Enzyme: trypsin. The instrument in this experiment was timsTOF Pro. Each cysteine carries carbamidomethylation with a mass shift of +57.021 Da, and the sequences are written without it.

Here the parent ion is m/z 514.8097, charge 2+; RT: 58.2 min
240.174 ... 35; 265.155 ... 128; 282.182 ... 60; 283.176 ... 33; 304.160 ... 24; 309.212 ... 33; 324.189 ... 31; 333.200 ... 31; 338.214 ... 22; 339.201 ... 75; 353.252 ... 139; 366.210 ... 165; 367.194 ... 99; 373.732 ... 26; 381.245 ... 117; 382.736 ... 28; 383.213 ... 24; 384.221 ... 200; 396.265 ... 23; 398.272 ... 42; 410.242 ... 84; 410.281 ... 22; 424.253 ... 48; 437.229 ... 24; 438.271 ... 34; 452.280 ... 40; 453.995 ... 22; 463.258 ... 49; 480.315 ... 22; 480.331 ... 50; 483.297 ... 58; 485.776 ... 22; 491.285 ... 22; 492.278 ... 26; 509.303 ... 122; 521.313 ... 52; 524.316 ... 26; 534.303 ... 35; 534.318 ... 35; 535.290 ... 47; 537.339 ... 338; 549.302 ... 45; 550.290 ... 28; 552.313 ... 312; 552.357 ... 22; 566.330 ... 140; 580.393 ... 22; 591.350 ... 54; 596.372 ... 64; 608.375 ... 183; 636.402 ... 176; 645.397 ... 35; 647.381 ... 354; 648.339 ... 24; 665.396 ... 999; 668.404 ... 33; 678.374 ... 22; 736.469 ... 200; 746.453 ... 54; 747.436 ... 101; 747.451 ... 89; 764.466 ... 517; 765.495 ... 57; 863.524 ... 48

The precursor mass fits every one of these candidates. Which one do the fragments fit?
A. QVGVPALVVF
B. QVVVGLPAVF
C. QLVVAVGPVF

A
Matches (b and y ions) = 7 for A, 5 for B and 3 for C.

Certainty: confident
Fragment assignments:
265.155,y2
282.182,int. PAL
366.210,b4-H2O
367.194,b4-NH3
384.221,b4
463.258,b5-H2O
480.315,int. PALVV
524.316,a6
534.303,b6-H2O
535.290,b6-NH3
552.313,b6
645.397,y6
647.381,b7-H2O
665.396,b7
736.469,a8
746.453,b8-H2O
747.436,b8-NH3
764.466,b8
863.524,b9